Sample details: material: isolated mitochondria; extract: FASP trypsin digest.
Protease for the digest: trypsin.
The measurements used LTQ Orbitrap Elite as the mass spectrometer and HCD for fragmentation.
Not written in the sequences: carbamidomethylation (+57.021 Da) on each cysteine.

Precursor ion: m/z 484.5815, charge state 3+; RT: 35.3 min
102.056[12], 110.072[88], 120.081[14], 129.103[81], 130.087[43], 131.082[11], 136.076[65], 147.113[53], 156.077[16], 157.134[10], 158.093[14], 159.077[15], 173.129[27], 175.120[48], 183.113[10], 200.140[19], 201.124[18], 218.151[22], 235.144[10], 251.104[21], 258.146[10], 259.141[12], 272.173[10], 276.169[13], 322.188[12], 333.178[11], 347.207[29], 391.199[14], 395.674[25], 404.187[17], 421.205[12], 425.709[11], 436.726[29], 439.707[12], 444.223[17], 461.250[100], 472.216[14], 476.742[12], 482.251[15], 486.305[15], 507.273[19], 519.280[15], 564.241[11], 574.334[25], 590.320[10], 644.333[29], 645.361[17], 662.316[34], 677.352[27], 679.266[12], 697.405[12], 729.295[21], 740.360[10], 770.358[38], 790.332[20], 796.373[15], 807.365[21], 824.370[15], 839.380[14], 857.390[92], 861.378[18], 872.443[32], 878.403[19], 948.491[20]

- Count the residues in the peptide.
  Residues: 12.

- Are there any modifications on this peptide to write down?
  Negative.

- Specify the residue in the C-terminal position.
  It is arginine (R).

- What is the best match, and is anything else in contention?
  KDRYEDALNATR - secure

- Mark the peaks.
  m/z 102.056: immonium E
m/z 136.076: immonium Y
m/z 158.093: y1-NH3
m/z 175.120: y1
m/z 259.141: y2-NH3
m/z 276.169: y2
m/z 347.207: y3
m/z 395.674: b6-NH3^2
m/z 404.187: b6^2
m/z 439.707: b7^2
m/z 444.223: y4-NH3
m/z 461.250: y4
m/z 564.241: internal DRYE
m/z 574.334: y5
m/z 662.316: y11^2
m/z 790.332: b6-NH3
m/z 807.365: b6
m/z 861.378: b7-NH3
m/z 878.403: b7

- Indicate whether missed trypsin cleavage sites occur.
  Missed cleavage count: 2; located after K1 and R3.

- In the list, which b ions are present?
  b6 and b7.